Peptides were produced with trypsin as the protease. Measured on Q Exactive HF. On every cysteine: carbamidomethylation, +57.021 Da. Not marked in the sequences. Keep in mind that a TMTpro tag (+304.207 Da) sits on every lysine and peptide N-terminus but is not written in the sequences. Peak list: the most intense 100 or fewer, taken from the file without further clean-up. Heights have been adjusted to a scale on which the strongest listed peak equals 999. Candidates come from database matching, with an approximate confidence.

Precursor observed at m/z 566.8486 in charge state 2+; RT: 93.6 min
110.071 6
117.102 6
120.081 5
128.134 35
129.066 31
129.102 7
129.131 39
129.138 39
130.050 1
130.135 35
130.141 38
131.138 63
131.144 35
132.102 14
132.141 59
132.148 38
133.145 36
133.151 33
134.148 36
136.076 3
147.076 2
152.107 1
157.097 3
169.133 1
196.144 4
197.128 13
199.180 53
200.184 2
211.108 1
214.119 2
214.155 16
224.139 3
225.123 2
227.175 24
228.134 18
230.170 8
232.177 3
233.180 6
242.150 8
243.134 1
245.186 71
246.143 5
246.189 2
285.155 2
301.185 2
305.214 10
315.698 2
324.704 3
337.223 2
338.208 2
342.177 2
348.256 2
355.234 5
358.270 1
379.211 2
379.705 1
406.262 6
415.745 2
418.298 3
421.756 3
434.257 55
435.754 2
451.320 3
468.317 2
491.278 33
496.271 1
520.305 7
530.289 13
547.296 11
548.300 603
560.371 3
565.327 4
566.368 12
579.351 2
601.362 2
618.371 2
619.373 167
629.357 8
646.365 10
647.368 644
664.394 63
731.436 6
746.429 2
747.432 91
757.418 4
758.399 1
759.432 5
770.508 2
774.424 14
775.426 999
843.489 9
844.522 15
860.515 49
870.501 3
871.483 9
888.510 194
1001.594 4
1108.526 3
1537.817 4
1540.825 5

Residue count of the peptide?
It has 8 residues.

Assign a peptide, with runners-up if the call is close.
* EGGVQLLL (prob. 99%)

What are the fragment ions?
128.13  tag reporter
129.10  internal GV-CO
129.13  tag reporter
129.14  tag reporter
130.14  tag reporter
130.14  tag reporter
131.14  tag reporter
131.14  tag reporter
132.14  tag reporter
132.15  tag reporter
133.15  tag reporter
133.15  tag reporter
134.15  tag reporter
157.10  internal GV
214.12  internal GGV
214.16  internal QL-CO
227.18  y2-H2O
228.13  internal VQ
242.15  internal QL
245.19  y2
246.19  y2 isotope
285.16  internal GVQ
305.21  whole tag
342.18  internal GGVQ
355.23  internal QLL
358.27  y3
406.26  a1
434.26  b1
468.32  y4-H2O
491.28  b2
520.31  a3
530.29  b3-H2O
548.30  b3
619.37  a4
629.36  b4-H2O
647.37  b4
747.43  a5
757.42  b5-H2O
758.40  b5-NH3
775.43  b5
860.52  a6
870.50  b6-H2O
871.48  b6-NH3
888.51  b6
1001.59  b7

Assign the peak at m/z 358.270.
m/z 358.270: y3, the last 3 residues (LLL), charge 1+.